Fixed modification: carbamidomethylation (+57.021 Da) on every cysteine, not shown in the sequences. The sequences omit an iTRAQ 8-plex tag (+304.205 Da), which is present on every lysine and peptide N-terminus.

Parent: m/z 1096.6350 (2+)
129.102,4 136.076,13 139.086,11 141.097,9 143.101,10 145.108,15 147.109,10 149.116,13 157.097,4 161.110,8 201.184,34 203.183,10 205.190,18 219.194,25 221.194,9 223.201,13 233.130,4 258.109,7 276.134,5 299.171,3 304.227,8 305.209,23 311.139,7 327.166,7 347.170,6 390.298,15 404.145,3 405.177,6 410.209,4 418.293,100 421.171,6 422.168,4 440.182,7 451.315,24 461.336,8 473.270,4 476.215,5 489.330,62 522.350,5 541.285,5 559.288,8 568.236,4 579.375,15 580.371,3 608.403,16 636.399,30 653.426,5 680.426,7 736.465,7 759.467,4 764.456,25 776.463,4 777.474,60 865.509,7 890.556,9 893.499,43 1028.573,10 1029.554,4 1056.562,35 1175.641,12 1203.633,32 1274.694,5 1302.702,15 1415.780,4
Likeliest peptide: LAFQEYFVIPTGAK [0.99]
Chemical formula: C91[13C]14H162N22[15N]2O26
Theoretical neutral mass: 2191.2503 Da
Mass error: +2.4 ppm
Explained intensity: 72%
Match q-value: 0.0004
Source protein: phosphopyruvate hydratase (Q5WQL9)
Position in protein: 148-161
Stretches of unproven order: none
Ion assignments:
136.08 → immonium Y
258.11 → internal QE
276.13 → internal FQ
305.21 → intact tag
311.14 → internal YF
327.17 → internal PTGA
347.17 → internal AFQ
390.30 → a1
405.18 → internal FQE
418.29 → b1
421.17 → internal QEY
422.17 → internal EYF-H2O
440.18 → internal EYF
451.32 → y1
461.34 → a2
476.22 → internal AFQE
489.33 → b2
522.35 → y2
568.24 → internal FQEY
579.38 → y3
608.40 → a3
636.40 → b3
680.43 → y4
736.47 → a4
759.47 → y5-H2O
764.46 → b4
777.47 → y5
865.51 → a5
890.56 → y6
893.50 → b5
1028.57 → a6
1056.56 → b6
1175.64 → a7
1203.63 → b7
1274.69 → a8
1302.70 → b8
1415.78 → b9

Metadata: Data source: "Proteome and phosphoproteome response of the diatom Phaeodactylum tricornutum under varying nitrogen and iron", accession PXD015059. The origin of the sample is Phaeodactylum tricornutum. Sample conditions: material: cells. Protease used: trypsin. The spectra were recorded on LTQ Orbitrap Velos.